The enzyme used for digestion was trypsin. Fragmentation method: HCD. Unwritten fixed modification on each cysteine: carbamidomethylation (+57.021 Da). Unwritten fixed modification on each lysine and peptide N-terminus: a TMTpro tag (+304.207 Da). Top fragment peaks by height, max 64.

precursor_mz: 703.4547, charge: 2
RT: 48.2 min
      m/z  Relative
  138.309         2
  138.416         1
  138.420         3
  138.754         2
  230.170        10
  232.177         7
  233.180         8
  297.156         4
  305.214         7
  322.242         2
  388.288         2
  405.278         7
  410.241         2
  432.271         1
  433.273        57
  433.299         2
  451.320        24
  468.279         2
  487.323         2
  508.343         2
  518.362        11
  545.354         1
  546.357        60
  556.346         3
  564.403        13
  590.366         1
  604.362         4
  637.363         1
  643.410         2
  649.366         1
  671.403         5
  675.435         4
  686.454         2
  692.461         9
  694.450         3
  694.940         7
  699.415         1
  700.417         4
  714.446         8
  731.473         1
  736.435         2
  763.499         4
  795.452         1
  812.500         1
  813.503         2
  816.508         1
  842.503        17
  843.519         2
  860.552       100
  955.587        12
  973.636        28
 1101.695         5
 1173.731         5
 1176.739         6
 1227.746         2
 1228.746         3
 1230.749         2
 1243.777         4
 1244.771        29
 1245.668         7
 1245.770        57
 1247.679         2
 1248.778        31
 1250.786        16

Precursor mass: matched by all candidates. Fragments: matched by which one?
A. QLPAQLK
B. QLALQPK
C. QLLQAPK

Best fit: A

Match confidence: very high
Fragment annotation: int PAQ at 297.156 | cleaved tag at 305.214 | a1 at 405.278 | int LPAQ at 410.241 | b1 at 433.273 | y1 at 451.320 | y6++ at 487.323 | a2 at 518.362 | b2 at 546.357 | y2 at 564.403 | b3 at 643.410 | y3-NH3 at 675.435 | a4 at 686.454 | y3 at 692.461 | precursor-H2O++ at 694.450 | precursor-NH3++ at 694.940 | b4 at 714.446 | y4 at 763.499 | b5 at 842.503 | y5-NH3 at 843.519 | y5 at 860.552 | b6 at 955.587 | y6 at 973.636